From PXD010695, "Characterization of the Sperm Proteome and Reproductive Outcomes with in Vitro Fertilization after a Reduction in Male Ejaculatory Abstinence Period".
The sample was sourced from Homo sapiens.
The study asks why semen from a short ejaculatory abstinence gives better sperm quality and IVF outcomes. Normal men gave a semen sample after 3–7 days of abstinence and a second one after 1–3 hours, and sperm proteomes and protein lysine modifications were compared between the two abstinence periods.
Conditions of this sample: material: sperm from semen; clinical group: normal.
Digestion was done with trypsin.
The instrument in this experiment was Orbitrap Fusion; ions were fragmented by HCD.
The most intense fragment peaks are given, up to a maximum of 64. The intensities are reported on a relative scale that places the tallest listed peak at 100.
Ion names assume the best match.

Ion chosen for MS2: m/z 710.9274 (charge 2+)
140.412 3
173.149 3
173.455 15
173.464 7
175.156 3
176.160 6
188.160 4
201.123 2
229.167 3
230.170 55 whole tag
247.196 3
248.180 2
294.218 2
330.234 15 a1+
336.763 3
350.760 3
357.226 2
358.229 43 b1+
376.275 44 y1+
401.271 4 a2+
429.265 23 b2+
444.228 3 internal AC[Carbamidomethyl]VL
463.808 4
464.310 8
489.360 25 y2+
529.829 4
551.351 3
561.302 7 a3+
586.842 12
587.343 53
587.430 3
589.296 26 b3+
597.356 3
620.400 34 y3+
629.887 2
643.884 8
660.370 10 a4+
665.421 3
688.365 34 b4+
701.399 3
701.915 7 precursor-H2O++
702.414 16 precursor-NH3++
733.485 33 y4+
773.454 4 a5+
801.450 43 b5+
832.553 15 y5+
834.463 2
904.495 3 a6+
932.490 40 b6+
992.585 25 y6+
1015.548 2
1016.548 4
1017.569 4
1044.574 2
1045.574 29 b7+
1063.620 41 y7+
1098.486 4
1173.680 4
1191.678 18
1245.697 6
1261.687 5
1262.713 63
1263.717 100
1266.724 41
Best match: [TMT6plex]-QAC[Carbamidomethyl]VLMIK[TMT6plex] [99%]
Monoisotopic mass: 1419.8348 Da
Mass error: +3.9 ppm
Intensity explained: 58%
Cleavages seen: 7 of 7
Source protein: Myosin-9 (MYH9, P35579)
Protein positions: 738-745
Taxon: Homo sapiens
Order not fixed by the main ion series: none